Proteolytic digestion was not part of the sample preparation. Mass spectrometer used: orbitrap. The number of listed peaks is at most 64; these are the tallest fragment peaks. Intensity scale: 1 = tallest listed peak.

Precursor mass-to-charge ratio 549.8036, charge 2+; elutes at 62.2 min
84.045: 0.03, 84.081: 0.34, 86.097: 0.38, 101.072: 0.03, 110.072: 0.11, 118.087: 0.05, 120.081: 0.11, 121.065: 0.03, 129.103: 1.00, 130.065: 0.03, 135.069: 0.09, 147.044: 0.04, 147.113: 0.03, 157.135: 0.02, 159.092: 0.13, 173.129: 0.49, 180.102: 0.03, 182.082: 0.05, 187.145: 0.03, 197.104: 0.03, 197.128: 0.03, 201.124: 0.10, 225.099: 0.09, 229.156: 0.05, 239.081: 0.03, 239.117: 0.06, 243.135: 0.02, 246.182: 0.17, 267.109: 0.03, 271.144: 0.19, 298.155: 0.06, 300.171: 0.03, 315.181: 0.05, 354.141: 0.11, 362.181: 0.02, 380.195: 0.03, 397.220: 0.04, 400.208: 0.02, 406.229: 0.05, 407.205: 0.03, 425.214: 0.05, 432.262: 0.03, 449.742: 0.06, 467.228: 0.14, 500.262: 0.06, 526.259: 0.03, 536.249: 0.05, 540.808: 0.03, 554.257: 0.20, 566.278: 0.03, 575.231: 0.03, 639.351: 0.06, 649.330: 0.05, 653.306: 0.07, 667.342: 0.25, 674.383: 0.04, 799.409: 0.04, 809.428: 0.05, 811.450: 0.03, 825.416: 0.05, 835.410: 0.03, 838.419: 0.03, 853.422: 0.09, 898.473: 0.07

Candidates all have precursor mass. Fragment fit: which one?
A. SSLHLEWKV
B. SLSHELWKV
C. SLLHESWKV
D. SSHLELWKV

The answer is B, SLSHELWKV. Matched b and y ions: 9 for A, 13 for B, 8 for C and 8 for D.

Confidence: very high, 99%
Matched peaks:
118.087: y1 +V
246.182: y2 +K
432.262: y3 +W
674.383: y5 +EL
811.450: y6 +H
406.229: y6++
898.473: y7 +S
449.742: y7++
201.124: b2 +SL
425.214: b4 +SH
554.257: b5 +E
667.342: b6 +L
853.422: b7 +W
229.156: y2-NH3
397.220: y6-H2O++
407.205: b4-H2O
536.249: b5-H2O
649.330: b6-H2O
835.410: b7-H2O
173.129: a2
526.259: a5
639.351: a6
197.104: SH-CO internal
225.099: SH internal
239.117: HE-CO internal
243.135: EL internal
267.109: HE internal
300.171: LW internal
315.181: WK internal
354.141: SHE internal
362.181: HEL-H2O internal
380.195: HEL internal
467.228: LSHE internal
84.045: E-H2O immonium
84.081: K-NH3 immonium
86.097: L/I immonium
110.072: H immonium
159.092: W immonium